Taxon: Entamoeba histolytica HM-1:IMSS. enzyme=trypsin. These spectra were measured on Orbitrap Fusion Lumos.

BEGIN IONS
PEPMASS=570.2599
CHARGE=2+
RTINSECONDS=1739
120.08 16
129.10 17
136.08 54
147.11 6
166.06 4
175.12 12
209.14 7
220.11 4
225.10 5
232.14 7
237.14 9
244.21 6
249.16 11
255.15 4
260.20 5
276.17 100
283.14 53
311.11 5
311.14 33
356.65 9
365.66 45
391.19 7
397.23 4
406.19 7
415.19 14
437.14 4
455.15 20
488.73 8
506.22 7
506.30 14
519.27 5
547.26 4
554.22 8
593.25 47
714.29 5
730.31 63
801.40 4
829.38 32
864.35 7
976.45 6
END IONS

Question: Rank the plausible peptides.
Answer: YFVHSDDTR
Confidence: 99%
Close rivals: none close

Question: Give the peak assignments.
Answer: 175.12 (y1), 276.17 (y2), 391.19 (y3), 506.22 (y4), 593.25 (y5), 730.31 (y6), 365.66 (y6²⁺), 829.38 (y7), 415.19 (y7²⁺), 976.45 (y8), 488.73 (y8²⁺), 311.14 (b2), 547.26 (b4), 864.35 (b7), 356.65 (y6-H2O²⁺), 406.19 (y7-H2O²⁺), 283.14 (a2), 519.27 (a4), 209.14 (internal-VH-CO), 225.10 (internal-HS), 237.14 (internal-VH), 455.15 (internal-HSDD), 120.08 (Imm-F), 136.08 (Imm-Y)

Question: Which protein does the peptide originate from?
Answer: WD repeat protein (EHI_118160, C4LZ00), residues 496 to 504; number of other genes with the same peptide: 1.